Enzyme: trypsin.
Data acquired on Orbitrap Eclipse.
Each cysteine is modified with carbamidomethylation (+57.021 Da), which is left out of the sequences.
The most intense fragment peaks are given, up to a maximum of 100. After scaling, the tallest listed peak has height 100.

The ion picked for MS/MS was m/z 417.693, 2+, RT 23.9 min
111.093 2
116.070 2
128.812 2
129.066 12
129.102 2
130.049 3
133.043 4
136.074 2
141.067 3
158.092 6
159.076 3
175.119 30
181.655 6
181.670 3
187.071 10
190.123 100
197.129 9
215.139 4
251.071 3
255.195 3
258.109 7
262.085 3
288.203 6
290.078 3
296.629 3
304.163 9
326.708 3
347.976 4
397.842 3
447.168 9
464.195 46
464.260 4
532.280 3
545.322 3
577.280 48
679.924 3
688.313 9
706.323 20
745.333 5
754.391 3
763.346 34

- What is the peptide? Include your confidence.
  {"AGELCER": "99%"}

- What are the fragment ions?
  b2: 129.066
imm C(cam): 133.043
y1-NH3: 158.092
internal GE-CO: 159.076
y1: 175.119
internal GE: 187.071
b3: 258.109
y2: 304.163
y3-NH3: 447.168
y3: 464.195
y4: 577.280
y5-H2O: 688.313
y5: 706.323
y6-H2O: 745.333
y6: 763.346

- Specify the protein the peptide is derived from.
  Conserved protein (Rv1769, O06802), residues 381 to 387.

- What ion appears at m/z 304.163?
  m/z 304.163 is y2: the last 2 residues (ER), charge 1+.

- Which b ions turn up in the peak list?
  b2 and b3.

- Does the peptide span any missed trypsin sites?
  It has none.